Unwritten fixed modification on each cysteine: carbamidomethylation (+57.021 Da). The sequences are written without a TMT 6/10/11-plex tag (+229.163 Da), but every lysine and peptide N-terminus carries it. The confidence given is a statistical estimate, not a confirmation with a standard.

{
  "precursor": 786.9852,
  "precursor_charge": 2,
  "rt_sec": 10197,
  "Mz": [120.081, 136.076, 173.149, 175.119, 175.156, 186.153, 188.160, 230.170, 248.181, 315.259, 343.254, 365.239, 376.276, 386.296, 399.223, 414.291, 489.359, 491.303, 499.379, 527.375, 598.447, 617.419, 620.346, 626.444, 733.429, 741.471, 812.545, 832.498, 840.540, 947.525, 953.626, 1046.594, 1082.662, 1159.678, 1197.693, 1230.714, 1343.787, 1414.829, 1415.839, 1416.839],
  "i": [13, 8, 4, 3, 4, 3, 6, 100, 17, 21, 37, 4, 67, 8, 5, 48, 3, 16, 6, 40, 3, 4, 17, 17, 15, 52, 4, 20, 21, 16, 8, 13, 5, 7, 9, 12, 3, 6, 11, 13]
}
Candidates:
#1 LALVDVIEDK (0.75)
#2 LALVDVLEDK (0.25)
Mass alone cannot separate the I and L versions.
Neutral mass: 1571.956 Da
Fragment ions (first sequence):
* 230.170 = whole tag
* 315.259 = a1
* 343.254 = b1
* 376.276 = y1
* 386.296 = a2
* 399.223 = internal ALVD
* 414.291 = b2
* 491.303 = y2
* 499.379 = a3
* 527.375 = b3
* 598.447 = a4
* 620.346 = y3
* 626.444 = b4
* 733.429 = y4
* 741.471 = b5
* 812.545 = a6
* 832.498 = y5
* 840.540 = b6
* 947.525 = y6
* 953.626 = b7
* 1046.594 = y7
* 1082.662 = b8
* 1159.678 = y8
* 1197.693 = b9
* 1230.714 = y9

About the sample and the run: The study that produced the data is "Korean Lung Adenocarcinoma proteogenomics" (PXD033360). Source organism: Homo sapiens. Conditions of this sample: material: lung tissue; clinical group: never-smoker lung adenocarcinoma without EGFR or ALK alteration; extract: tryptic peptides, high-pH reversed-phase fraction, global proteome; fraction: 24. Digestion was done with trypsin. The fragmentation method was HCD, and the measurements were made on Q Exactive.